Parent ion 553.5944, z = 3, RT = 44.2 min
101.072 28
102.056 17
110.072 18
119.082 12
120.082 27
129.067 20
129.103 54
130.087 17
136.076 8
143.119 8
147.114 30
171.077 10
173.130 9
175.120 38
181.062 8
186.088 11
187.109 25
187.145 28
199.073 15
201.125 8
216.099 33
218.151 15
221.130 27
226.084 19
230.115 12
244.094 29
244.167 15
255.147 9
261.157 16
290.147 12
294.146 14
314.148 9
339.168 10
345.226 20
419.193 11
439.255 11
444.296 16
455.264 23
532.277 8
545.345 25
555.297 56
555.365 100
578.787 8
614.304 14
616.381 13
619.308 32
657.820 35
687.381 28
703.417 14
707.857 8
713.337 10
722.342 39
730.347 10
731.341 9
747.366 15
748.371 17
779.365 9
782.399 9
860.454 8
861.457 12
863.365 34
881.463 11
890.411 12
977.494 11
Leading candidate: TNESAGDGTTSATVLGR, carrying a sodium ion in place of a proton (+21.982 Da) at an undetermined site (high)
From protein: Heat shock protein 60, mitochondrial (HSP60, O74261)
Fragment ions: imm. E = 102.056, y1 = 175.120, b2-NH3 = 199.073, b2 = 216.099, y3 = 345.226, y4 = 444.296, y5 = 545.345, y12²⁺ = 578.787, y13²⁺ = 614.304, y6 = 616.381, y14²⁺ = 657.820, y7 = 703.417, y15-H2O²⁺ = 713.337, y15²⁺ = 722.342, y16²⁺ = 779.365

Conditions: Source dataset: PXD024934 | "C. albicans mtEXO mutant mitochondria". Derived from Candida albicans. Peptides were generated by digestion with trypsin. The peptide ions were fragmented by HCD; the mass spectrometer was LTQ Orbitrap Elite.